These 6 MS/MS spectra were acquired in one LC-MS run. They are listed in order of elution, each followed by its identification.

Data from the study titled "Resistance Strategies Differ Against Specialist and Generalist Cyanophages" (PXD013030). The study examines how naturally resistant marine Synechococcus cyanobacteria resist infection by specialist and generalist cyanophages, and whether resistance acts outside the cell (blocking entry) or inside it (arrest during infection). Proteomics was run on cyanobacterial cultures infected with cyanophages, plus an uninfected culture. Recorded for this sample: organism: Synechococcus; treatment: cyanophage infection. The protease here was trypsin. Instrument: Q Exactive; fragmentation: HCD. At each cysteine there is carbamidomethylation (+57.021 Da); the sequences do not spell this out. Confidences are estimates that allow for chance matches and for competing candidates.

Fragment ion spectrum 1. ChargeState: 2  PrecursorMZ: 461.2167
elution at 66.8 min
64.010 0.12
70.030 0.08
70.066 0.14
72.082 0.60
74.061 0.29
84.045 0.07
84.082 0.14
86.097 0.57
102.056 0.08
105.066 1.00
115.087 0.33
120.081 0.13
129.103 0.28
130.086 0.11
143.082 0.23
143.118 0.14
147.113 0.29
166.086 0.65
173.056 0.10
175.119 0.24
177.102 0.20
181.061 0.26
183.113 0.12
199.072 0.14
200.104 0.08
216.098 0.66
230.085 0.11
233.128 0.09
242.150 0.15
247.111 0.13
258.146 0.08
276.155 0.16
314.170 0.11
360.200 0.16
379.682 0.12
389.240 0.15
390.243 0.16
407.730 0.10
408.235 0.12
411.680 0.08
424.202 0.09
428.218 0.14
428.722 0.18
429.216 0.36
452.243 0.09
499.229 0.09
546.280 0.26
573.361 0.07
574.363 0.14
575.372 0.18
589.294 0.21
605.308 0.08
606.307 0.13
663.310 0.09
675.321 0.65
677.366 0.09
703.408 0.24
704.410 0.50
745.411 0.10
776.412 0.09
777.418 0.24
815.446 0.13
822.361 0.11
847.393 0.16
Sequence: VM[Oxidation]EWGQR (99%)
Monoisotopic mass: 920.4174 Da
Precursor error: +1.5 ppm
Matched peaks:
| m/z | ion |
|---|---|
| 175.119 | y1 +R |
| 360.200 | y3 +GQ |
| 546.280 | y4 +W |
| 675.321 | y5 +E |
| 822.361 | y6 +M[Oxidation] |
| 411.680 | y6^2 |
| 247.111 | b2 +VM[Oxidation] |
| 379.682 | y6-CH4SO^2 |
| 183.113 | b2-CH4SO |
| 429.216 | prec-CH4SO^2 |
| 72.082 | immonium V |
| 84.045 | immonium E-H2O |
| 102.056 | immonium E |

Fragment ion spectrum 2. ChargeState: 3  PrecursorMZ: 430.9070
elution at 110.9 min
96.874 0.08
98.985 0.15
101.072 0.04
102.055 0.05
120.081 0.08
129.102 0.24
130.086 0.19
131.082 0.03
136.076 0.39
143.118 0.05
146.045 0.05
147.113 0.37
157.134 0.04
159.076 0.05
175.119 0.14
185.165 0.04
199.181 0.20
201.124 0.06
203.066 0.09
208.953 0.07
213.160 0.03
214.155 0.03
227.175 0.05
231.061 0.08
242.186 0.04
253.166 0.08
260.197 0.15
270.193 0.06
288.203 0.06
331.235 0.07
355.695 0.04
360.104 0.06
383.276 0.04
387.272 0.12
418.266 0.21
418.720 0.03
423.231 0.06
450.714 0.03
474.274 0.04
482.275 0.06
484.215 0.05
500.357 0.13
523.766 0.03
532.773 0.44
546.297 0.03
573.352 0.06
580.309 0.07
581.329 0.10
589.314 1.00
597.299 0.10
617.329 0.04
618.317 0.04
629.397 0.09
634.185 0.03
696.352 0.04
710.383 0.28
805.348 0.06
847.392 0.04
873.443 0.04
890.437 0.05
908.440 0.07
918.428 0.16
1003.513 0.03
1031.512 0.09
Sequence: LLRPDDYSALK (99%)
Monoisotopic mass: 1289.6980 Da
Precursor error: +0.9 ppm
Matched peaks:
| m/z | ion |
|---|---|
| 147.113 | y1 +K |
| 260.197 | y2 +L |
| 331.235 | y3 +A |
| 418.266 | y4 +S |
| 581.329 | y5 +Y |
| 696.352 | y6 +D |
| 908.440 | y8 +PD |
| 532.773 | y9^2 +R |
| 589.314 | y10^2 +L |
| 227.175 | b2 +LL |
| 383.276 | b3 +R |
| 710.383 | b6 +PDD |
| 355.695 | b6^2 |
| 873.443 | b7 +Y |
| 1031.512 | b9 +SA |
| 129.102 | y1-H2O |
| 130.086 | y1-NH3 |
| 242.186 | y2-H2O |
| 201.124 | y4-NH3^2 |
| 523.766 | y9-H2O^2 |
| 580.309 | y10-H2O^2 |
| 199.181 | a2 |
| 131.082 | internal SA-CO |
| 159.076 | internal SA |
| 203.066 | internal DD-CO |
| 231.061 | internal DD |
| 270.193 | internal LR |
| 482.275 | internal LRPD |
| 484.215 | internal RPDD |
| 136.076 | immonium Y |

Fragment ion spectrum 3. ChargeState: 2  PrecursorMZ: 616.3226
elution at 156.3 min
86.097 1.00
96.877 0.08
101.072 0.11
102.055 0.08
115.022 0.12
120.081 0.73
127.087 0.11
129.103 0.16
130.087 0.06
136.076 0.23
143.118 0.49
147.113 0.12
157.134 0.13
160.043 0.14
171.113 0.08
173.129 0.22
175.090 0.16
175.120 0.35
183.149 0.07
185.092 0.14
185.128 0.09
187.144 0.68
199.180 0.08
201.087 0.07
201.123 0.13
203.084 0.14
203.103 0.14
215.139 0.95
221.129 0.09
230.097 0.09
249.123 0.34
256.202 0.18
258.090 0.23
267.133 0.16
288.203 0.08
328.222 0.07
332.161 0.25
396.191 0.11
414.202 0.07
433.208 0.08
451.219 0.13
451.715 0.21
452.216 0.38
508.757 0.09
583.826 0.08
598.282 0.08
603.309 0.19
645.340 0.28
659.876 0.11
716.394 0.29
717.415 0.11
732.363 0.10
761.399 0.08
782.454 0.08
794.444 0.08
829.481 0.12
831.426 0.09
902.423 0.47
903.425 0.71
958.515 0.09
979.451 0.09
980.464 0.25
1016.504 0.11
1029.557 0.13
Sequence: AMAELIAEEVR (99%)
Monoisotopic mass: 1230.6278 Da
Precursor error: +2.3 ppm
Matched peaks:
| m/z | ion |
|---|---|
| 175.120 | y1 +R |
| 603.309 | y5 |
| 716.394 | y6 +I |
| 829.481 | y7 +L |
| 958.515 | y8 +E |
| 1029.557 | y9 +A |
| 203.084 | b2 +AM |
| 175.090 | a2 |
| 86.097 | immonium L/I |
| 102.055 | immonium E |

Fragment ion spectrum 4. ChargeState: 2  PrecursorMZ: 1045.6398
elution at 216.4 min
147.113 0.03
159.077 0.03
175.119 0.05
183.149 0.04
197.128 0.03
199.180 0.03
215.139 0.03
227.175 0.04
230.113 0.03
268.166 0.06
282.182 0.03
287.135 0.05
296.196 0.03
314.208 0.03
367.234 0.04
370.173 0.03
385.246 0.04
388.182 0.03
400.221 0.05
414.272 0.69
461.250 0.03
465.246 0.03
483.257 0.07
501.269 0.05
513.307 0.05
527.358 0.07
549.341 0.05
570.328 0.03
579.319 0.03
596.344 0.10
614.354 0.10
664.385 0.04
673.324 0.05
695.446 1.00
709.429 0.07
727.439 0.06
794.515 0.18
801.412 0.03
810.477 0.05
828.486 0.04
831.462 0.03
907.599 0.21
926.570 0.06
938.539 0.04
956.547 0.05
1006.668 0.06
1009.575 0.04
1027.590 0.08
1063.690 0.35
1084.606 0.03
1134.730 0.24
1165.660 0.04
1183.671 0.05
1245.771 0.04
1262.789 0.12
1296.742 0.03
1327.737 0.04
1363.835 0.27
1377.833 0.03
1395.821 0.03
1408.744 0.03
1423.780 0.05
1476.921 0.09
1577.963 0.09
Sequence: LLSAQTLTQAGVLVPALPGIK (90%)
Monoisotopic mass: 2089.2511 Da
Precursor error: +6.7 ppm
Matched peaks:
| m/z | ion |
|---|---|
| 147.113 | y1 +K |
| 414.272 | y4 +PGI |
| 527.358 | y5 +L |
| 695.446 | y7 +PA |
| 794.515 | y8 +V |
| 907.599 | y9 +L |
| 1006.668 | y10 +V |
| 1063.690 | y11 +G |
| 1134.730 | y12 +A |
| 1262.789 | y13 +Q |
| 1363.835 | y14 +T |
| 1476.921 | y15 +L |
| 1577.963 | y16 +T |
| 227.175 | b2 +LL |
| 314.208 | b3 +S |
| 385.246 | b4 +A |
| 513.307 | b5 +Q |
| 614.354 | b6 +T |
| 727.439 | b7 +L |
| 828.486 | b8 +T |
| 956.547 | b9 +Q |
| 1027.590 | b10 +A |
| 1084.606 | b11 +G |
| 1183.671 | b12 +V |
| 1296.742 | b13 +L |
| 1395.821 | b14 +V |
| 1245.771 | y13-NH3 |
| 296.196 | b3-H2O |
| 367.234 | b4-H2O |
| 596.344 | b6-H2O |
| 709.429 | b7-H2O |
| 810.477 | b8-H2O |
| 938.539 | b9-H2O |
| 1009.575 | b10-H2O |
| 1165.660 | b12-H2O |
| 199.180 | a2 |
| 159.077 | internal SA |
| 197.128 | internal VP |
| 215.139 | internal TL |
| 230.113 | internal QT |
| 268.166 | internal VPA |
| 282.182 | internal PAL |
| 287.135 | internal SAQ |
| 388.182 | internal SAQT |
| 400.221 | internal LSAQ |
| 549.341 | internal PALPGI |

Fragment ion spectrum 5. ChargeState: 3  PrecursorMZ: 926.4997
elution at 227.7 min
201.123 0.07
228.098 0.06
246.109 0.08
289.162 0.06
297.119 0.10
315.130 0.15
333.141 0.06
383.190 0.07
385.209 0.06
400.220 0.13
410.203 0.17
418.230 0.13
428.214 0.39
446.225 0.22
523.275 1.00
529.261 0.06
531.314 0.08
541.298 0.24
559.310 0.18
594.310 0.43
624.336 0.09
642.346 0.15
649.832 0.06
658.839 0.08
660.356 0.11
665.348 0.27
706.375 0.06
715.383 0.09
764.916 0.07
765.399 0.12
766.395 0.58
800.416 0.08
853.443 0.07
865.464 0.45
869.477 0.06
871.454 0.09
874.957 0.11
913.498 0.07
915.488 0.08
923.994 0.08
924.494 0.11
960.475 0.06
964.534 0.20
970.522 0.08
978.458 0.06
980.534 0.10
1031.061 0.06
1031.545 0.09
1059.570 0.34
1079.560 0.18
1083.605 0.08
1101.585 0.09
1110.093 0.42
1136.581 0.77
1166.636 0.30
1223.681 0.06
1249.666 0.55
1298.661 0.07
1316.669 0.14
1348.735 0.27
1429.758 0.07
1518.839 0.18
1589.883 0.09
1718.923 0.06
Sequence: SGTSLLTGTLQEAGLVLGDVVTAAPHNR (99%)
Monoisotopic mass: 2776.4719 Da
Precursor error: +1.9 ppm
Matched peaks:
| m/z | ion |
|---|---|
| 289.162 | y2 +NR |
| 523.275 | y4 +PH |
| 594.310 | y5 +A |
| 665.348 | y6 +A |
| 766.395 | y7 +T |
| 865.464 | y8 +V |
| 964.534 | y9 +V |
| 1079.560 | y10 +D |
| 1136.581 | y11 +G |
| 1249.666 | y12 +L |
| 1348.735 | y13 +V |
| 1518.839 | y15 +GL |
| 1589.883 | y16 +A |
| 1718.923 | y17 +E |
| 923.994 | y18^2 +Q |
| 980.534 | y19^2 +L |
| 1031.061 | y20^2 +T |
| 1110.093 | y22^2 +TG |
| 1166.636 | y23^2 +L |
| 246.109 | b3 +SGT |
| 333.141 | b4 +S |
| 446.225 | b5 +L |
| 559.310 | b6 +L |
| 660.356 | b7 +T |
| 1059.570 | b11 |
| 1316.669 | b14 +EAG |
| 1429.758 | b15 +L |
| 1101.585 | y22-NH3^2 |
| 228.098 | b3-H2O |
| 315.130 | b4-H2O |
| 428.214 | b5-H2O |
| 541.298 | b6-H2O |
| 642.346 | b7-H2O |
| 800.416 | b9-H2O |
| 913.498 | b10-H2O |
| 1298.661 | b14-H2O |
| 418.230 | a5 |
| 531.314 | a6 |
| 201.123 | internal SL |
| 385.209 | internal VLGD |
| 400.220 | internal GTLQ |
| 924.494 | y18^2+i |

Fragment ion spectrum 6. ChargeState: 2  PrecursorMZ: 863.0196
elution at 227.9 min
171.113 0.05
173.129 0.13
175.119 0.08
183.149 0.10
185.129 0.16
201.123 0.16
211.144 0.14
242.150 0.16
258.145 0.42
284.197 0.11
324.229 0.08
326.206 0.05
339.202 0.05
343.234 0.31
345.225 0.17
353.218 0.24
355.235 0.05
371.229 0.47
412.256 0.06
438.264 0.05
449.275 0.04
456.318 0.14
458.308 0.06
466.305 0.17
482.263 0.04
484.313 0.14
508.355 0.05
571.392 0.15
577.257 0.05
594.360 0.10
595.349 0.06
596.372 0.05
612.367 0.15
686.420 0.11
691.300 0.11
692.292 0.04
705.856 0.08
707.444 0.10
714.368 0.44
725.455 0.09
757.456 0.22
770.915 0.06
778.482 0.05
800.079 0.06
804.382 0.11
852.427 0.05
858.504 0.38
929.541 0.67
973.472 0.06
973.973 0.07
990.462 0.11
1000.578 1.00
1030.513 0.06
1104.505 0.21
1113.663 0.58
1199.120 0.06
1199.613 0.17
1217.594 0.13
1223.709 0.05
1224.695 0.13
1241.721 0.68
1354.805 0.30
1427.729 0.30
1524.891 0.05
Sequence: SIGLIQLAATADLIGLR (99%)
Monoisotopic mass: 1724.0196 Da
Precursor error: +2.9 ppm
Matched peaks:
| m/z | ion |
|---|---|
| 175.119 | y1 +R |
| 345.225 | y3 +GL |
| 458.308 | y4 +I |
| 571.392 | y5 +L |
| 686.420 | y6 +D |
| 757.456 | y7 +A |
| 858.504 | y8 +T |
| 929.541 | y9 +A |
| 1000.578 | y10 +A |
| 1113.663 | y11 +L |
| 1241.721 | y12 +Q |
| 1354.805 | y13 +I |
| 201.123 | b2 +SI |
| 258.145 | b3 +G |
| 371.229 | b4 +L |
| 484.313 | b5 +I |
| 612.367 | b6 +Q |
| 725.455 | b7 +L |
| 1223.709 | y12-H2O |
| 1224.695 | y12-NH3 |
| 353.218 | b4-H2O |
| 466.305 | b5-H2O |
| 594.360 | b6-H2O |
| 595.349 | b6-NH3 |
| 707.444 | b7-H2O |
| 778.482 | b8-H2O |
| 173.129 | a2 |
| 343.234 | a4 |
| 456.318 | a5 |
| 171.113 | internal IG |
| 242.150 | internal IQ |
| 284.197 | internal IGL |
| 355.235 | internal LIQ |
| 412.256 | internal GLIQ |
Likely also present: LAIPLLNWLNSEEGR (2+, m/z 862.97): b2 185.129, y5 577.257, y6 691.300, y7 804.382, y8 990.462, y9 1104.505, y10 1217.594, y12 1427.729